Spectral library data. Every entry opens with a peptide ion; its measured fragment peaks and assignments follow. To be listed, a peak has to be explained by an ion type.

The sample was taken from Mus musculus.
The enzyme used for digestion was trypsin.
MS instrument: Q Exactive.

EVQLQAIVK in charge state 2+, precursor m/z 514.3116
101.0710 / 73 "Q immonium"
102.0550 / 12 "a1"
129.1020 / 12 "y1-18"
130.0860 / 15 "y1-17"
147.1130 / 36 "y1"
185.1290 / 2 "int(AI)"
201.1230 / 100 "a2"
211.1080 / 35 "b2-18"
214.1550 / 4 "int(QL-28)"
229.1180 / 14 "b2"
242.1500 / 8 "int(QL)"
246.1810 / 32 "y2"
313.1860 / 13 "int(LQA)"
339.1660 / 56 "b3-18"
357.1760 / 5 "b3"
359.2650 / 11 "y3"
370.2070 / 2 "int(QLQ)"
400.2520 / 3 "y7^2"
412.2540 / 5 "int(QAIV)"
426.2710 / 5 "int(LQAI)"
430.3020 / 33 "y4"
441.2430 / 7 "int(QLQA)"
452.2490 / 6 "b4-18"
541.3360 / 12 "y5-17"
558.3600 / 36 "y5"
580.3030 / 2 "b5-18"
651.3430 / 8 "b6-18"
671.4440 / 57 "y6"
782.4770 / 29 "y7-17"
799.5020 / 43 "y7"
Reliability: firm

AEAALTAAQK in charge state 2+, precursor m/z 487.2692
101.0710 / 3 "Q immonium"
102.0550 / 24 "E immonium"
115.0870 / 6 "int(AA-28)"
129.1020 / 10 "y1-18"
130.0860 / 3 "y1-17"
143.0820 / 7 "int(AA)"
147.1130 / 9 "y1"
157.1340 / 2 "int(AL-28)"
173.0920 / 89 "a2"
183.0760 / 2 "b2-18"
185.1280 / 2 "int(AL)"
201.0870 / 100 "b2"
215.1390 / 2 "int(LT)"
244.1300 / 3 "a3"
254.1140 / 2 "b3-18"
256.1660 / 4 "int(AAL)"
258.1450 / 6 "y2-17"
272.1240 / 42 "b3"
275.1710 / 10 "y2"
315.1650 / 6 "a4"
343.1610 / 12 "b4"
346.2080 / 14 "y3"
357.2130 / 4 "int(AALT)"
372.1890 / 3 "int(TAAQ)"
417.2450 / 16 "y4"
518.2930 / 37 "y5"
631.3780 / 32 "y6"
702.4150 / 31 "y7"
773.4510 / 62 "y8"
884.4750 / 4 "y9-18"
Reliability: firm